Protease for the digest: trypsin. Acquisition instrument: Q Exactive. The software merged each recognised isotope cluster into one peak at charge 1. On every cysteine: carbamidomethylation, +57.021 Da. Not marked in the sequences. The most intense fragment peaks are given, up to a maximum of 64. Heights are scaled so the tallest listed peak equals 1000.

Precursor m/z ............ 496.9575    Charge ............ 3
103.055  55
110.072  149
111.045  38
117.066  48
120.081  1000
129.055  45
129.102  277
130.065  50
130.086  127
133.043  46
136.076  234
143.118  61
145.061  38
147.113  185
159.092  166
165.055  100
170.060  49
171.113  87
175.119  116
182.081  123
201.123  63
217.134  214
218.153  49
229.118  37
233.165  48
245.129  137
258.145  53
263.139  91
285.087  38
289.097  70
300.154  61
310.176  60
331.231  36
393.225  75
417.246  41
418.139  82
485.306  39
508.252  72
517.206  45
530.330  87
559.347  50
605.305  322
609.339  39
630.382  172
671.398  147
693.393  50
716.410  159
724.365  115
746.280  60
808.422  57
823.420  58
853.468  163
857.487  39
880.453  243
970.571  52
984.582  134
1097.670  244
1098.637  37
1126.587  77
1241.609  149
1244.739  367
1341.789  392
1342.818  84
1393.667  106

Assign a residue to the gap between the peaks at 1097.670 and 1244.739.
A residue mass of 147.068, that of phenylalanine (F), matches the observed gap of 147.069.

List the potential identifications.
FPFLTIREPLQK
Confidence: confident

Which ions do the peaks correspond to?
- immonium F, 120.081
- y1-18, 129.102
- y1-17, 130.086
- y1, 147.113
- a2, 217.134
- b2, 245.129
- y2-17, 258.145
- y4, 485.306
- y11^2, 671.398
- y8, 984.582
- y9, 1097.670
- y10, 1244.739
- y11, 1341.789

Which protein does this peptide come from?
FAM124 domain-containing protein (NEMVEDRAFT_v1g244535, A7SDN5), residues 267 to 278.